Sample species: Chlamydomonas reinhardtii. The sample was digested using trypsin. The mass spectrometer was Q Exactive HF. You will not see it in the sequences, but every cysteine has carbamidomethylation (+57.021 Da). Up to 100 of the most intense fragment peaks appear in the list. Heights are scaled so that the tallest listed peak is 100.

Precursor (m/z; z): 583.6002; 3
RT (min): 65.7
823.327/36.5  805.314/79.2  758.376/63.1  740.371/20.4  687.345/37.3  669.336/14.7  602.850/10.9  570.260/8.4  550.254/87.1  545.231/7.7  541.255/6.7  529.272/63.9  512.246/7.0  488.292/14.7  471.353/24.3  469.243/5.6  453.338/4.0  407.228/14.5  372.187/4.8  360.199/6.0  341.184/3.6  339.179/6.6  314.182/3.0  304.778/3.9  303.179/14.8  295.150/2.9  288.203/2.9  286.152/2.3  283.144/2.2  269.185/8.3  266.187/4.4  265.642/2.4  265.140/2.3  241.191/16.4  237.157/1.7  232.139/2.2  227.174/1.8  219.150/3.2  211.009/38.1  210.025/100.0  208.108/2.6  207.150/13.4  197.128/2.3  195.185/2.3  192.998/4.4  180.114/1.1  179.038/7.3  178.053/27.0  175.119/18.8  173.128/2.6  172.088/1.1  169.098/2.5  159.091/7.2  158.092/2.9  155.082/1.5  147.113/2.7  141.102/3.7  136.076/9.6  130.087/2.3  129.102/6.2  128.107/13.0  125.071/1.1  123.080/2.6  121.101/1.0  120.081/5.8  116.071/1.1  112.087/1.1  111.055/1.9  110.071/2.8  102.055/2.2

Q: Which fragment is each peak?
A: 805.314 is b6-H2O, 529.272 is y4, 758.376 is y7, 687.345 is y6, 823.327 is b6, 740.371 is y7-H2O, 175.119 is y1, 303.179 is y2, 669.336 is y6-H2O, 136.076 is Imm-Y, 545.231 is b4, 159.091 is Imm-W, 512.246 is y4-NH3, 141.102 is internal PA-CO, 158.092 is y1-NH3, 169.098 is internal PA, 286.152 is y2-NH3, 265.140 is y4^2, 102.055 is Imm-E, 112.087 is Imm-R-NH3

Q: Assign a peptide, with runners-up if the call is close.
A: QTWEYDPAAGTPEQR
Probability: 99%
Next best: none